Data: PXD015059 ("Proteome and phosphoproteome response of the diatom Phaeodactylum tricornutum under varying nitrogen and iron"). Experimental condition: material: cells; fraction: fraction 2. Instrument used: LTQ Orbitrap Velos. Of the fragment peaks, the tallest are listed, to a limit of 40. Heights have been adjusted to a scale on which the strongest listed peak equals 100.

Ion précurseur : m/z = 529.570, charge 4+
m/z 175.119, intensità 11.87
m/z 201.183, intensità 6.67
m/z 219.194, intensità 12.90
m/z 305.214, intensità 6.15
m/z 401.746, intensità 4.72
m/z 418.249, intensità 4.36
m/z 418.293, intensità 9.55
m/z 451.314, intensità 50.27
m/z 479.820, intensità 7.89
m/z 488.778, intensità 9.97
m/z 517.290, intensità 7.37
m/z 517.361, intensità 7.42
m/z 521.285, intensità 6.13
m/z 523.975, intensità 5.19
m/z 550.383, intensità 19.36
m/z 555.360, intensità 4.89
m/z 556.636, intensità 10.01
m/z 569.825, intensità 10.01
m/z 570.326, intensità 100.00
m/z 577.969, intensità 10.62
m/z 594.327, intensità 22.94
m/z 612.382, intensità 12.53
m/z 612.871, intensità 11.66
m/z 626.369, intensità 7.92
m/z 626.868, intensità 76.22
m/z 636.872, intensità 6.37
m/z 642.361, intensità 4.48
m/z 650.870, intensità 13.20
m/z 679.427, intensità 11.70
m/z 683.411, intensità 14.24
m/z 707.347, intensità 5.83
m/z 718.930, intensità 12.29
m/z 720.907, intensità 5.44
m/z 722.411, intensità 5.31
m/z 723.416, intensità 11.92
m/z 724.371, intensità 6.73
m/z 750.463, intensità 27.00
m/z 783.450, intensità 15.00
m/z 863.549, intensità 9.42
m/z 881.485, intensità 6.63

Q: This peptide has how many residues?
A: Peptide length = 11 residues.

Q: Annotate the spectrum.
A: 451.314 y1+, 550.383 y2+, 679.427 y3+, 750.463 y4+, 863.549 y5+, 521.285 b2+, 707.347 b4+, 570.326 b5++, 626.868 b6++, 683.411 b7++, 718.930 b8++, 783.450 b9++, 305.214 intact tag

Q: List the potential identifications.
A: [iTRAQ8plex]-TDADK[iTRAQ8plex]IIAEVK[iTRAQ8plex]
Assignment confidence: 0.99

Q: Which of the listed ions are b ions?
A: b2, b4, b5, b6, b7, b8 and b9.

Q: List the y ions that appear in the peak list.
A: y1, y2, y3, y4 and y5.

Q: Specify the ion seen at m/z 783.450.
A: Ion b9++ is the peak at m/z 783.450: the first 9 residues (TDADKIIAE), charge 2+.